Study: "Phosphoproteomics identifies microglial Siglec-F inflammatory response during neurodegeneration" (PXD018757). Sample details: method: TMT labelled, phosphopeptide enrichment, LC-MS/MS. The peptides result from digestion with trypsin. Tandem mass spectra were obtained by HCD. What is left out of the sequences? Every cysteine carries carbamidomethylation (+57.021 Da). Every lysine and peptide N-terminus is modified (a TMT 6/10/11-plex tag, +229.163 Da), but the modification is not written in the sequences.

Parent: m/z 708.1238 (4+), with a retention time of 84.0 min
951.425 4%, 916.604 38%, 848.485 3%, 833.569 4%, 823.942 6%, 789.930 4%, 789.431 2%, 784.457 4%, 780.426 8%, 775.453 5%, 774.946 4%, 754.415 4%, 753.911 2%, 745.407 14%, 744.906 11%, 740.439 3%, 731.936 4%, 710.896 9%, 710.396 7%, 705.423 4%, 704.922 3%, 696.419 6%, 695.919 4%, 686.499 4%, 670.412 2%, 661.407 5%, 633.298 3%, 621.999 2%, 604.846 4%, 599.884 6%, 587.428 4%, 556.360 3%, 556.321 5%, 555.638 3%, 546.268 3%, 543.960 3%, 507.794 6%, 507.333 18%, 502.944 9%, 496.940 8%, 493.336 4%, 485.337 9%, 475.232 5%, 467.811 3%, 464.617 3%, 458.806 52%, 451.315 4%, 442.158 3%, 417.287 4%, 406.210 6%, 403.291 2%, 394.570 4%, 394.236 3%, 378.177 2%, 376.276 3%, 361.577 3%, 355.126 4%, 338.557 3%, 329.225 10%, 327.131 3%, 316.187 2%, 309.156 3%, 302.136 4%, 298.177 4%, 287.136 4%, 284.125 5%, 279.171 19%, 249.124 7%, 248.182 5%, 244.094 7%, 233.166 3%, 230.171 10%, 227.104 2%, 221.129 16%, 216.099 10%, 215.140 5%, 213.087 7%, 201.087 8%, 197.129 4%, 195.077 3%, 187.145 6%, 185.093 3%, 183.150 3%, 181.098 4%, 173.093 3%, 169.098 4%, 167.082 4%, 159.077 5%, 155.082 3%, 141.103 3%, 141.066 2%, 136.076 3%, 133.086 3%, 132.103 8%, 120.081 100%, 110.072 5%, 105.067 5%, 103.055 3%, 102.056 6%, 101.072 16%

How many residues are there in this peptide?
A total of 22 residues.

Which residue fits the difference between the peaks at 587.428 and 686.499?
Measured gap 99.071 versus residue mass 99.068: a match to valine (V).

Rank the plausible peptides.
KVFT(+79.97)PPPNSASQAGDAETLTFI
ID confidence: 0.99

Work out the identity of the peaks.
| m/z | ion |
|---|---|
| 101.072 | immonium Q |
| 102.056 | immonium E |
| 120.081 | immonium F |
| 132.103 | y1 |
| 141.066 | internal-SA-H2O |
| 159.077 | internal-SA |
| 173.093 | internal-AE-CO |
| 187.145 | internal-TL-CO |
| 197.129 | internal-TL-H2O |
| 201.087 | internal-AE |
| 215.140 | internal-TL |
| 216.099 | internal-SQ |
| 221.129 | internal-TF-CO |
| 230.171 | tag ion |
| 244.094 | internal-AGD |
| 249.124 | internal-TF |
| 279.171 | y2 |
| 284.125 | internal-AET-H2O |
| 287.136 | internal-ASQ |
| 298.177 | internal-TLT-H2O |
| 302.136 | internal-AET |
| 309.156 | internal-PPN |
| 316.187 | internal-TLT |
| 406.210 | internal-PPPN |
| 417.287 | b3 2+ |
| 458.806 | b4-H3PO4 2+ |
| 507.333 | b5-H3PO4 2+ |
| 507.794 | b4 2+ |
| 556.321 | b5 2+ |
| 587.428 | b1 |
| 604.846 | b6 2+ |
| 661.407 | b8-H3PO4 2+ |
| 686.499 | b2 |
| 704.922 | b9-H3PO4 2+ |
| 705.423 | b9-H3PO4 2+ isotope |
| 710.396 | b8 2+ |
| 710.896 | b8 2+ isotope |
| 740.439 | b10-H3PO4 2+ |
| 744.906 | b9-H2O 2+ |
| 745.407 | b9-H2O 2+ isotope |
| 753.911 | b9 2+ |
| 754.415 | b9 2+ isotope |
| 780.426 | b10-H2O 2+ |
| 789.431 | b10 2+ |
| 789.930 | b10 2+ isotope |
| 823.942 | b11-H2O 2+ |
| 833.569 | b3 |
| 916.604 | b4-H3PO4 |

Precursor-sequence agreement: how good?
Expected m/z 708.1174; deviation +9.1 ppm.

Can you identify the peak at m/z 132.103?
m/z 132.103 is due to y1, that is, the last residue (I), charge 1+.

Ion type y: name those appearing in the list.
y1 and y2.

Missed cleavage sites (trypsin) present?
1 found, after K1.